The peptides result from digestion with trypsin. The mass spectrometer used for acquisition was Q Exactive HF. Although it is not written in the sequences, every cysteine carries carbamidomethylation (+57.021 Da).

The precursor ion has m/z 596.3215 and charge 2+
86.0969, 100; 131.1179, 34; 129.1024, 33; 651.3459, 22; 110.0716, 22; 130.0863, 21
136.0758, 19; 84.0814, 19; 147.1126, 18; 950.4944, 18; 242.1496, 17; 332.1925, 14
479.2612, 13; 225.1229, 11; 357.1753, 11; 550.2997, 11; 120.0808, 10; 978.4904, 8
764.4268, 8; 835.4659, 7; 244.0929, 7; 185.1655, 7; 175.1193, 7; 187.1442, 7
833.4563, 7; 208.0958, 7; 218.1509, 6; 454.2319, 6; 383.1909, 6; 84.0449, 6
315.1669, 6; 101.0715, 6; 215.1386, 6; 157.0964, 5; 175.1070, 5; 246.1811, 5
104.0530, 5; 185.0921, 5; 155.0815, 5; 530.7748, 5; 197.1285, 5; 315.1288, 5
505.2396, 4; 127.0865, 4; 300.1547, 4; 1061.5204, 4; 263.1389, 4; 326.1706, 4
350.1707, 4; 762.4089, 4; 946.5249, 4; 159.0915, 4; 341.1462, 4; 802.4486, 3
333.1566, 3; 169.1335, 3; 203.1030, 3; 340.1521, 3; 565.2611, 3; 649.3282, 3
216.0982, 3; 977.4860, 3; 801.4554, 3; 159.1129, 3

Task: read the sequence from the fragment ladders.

The precursor has m/z 596.3215 and charge 2+, which gives a neutral mass of 1190.628 Da.

For the y series, read from the C-terminus and start from water plus a proton (19.018):
y1 147.1126: +128.0948 = K
y2 218.1509: +71.0383 = A
y3 332.1925: +114.0416 = N
y4 479.2612: +147.0687 = F
y5 550.2997: +71.0385 = A
y6 651.3459: +101.0462 = T
y7 764.4268: +113.0809 = L/I
y8 835.4659: +71.0391 = A
y9 950.4944: +115.0285 = D
Subtracting the last y ion from MH+: 241.14 = a gap that fits L/I + Q (order open)

b-ion series, N-terminus onward, starting at 1.007 (a proton):
b2 242.1496: +241.1423 = a gap that fits L/I + Q (order open)
b3 357.1753: +115.0257 = D

So far the sequence reads {241.1423}DALTAFNAK, with masses in place of the unread parts. L stands for leucine or isoleucine, which have the same mass.

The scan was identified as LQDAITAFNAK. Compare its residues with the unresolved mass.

The gap of 241.1423 is LQ, calculated 241.143.
Total: 1190.630 Da calculated, 1190.628 Da from the precursor.

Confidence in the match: very strong
Peak annotations: {"y1": 147.1126, "y2": 218.1509, "y3": 332.1925, "y4": 479.2612, "y5": 550.2997, "y6": 651.3459, "y7": 764.4268, "y8": 835.4659, "y9": 950.4944, "b2": 242.1496, "b3": 357.1753, "y1-18": 129.1024, "y1-17": 130.0863, "y3-17": 315.1669, "y10-17": 1061.5204, "y10-18^2": 530.7748, "b2-17": 225.1229, "b3-17": 340.1521, "int IT-28": 187.1442, "int IT-18": 197.1285, "int IT": 215.1386, "int QD-28": 216.0982, "int QD": 244.0929, "int DAI": 300.1547, "int QDA": 315.1288, "int AFN": 333.1566, "Imm-Q-17": 84.0449, "Imm-K-17": 84.0814, "Imm-L/I": 86.0969, "Imm-Q": 101.0715, "Imm-F": 120.0808}